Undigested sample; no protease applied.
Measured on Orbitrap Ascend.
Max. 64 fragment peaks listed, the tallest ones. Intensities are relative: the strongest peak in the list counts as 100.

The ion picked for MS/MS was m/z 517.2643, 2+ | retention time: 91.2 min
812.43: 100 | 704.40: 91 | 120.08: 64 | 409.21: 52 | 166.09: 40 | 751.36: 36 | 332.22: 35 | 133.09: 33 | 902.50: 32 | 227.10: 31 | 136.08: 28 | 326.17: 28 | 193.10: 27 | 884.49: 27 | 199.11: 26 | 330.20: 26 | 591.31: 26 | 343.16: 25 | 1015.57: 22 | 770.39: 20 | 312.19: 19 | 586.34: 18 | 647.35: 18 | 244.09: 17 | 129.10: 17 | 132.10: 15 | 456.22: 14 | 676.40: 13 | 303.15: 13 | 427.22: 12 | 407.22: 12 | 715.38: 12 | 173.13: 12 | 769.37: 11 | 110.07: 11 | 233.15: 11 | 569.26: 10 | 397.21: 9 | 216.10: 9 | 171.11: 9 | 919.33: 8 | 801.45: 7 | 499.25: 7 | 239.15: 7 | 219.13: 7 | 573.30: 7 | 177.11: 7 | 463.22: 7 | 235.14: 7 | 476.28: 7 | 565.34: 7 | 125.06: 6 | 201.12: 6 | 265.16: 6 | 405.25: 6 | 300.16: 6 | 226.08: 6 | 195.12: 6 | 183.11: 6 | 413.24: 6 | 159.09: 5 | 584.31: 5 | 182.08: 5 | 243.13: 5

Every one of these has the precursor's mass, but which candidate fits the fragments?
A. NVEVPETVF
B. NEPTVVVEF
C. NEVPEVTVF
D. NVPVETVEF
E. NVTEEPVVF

Answer C: NEVPEVTVF. Matches among the b and y ions: 4 for A, 2 for B, 6 for C, 1 for D and 3 for E.

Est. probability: 99%
Labelled peaks:
120.08 → immonium F
166.09 → y1
216.10 → a2
226.08 → b2-H2O
244.09 → b2
265.16 → y2
343.16 → b3
569.26 → b5
751.36 → b7-H2O
769.37 → b7
Looks chimeric with: KYLADLPTL/2 at m/z 517.30, with y1 132.10, y2 233.15, y3 330.20, b3 405.25, b4 476.28, b5 591.31, b6 704.40, b7 801.45, b8 902.50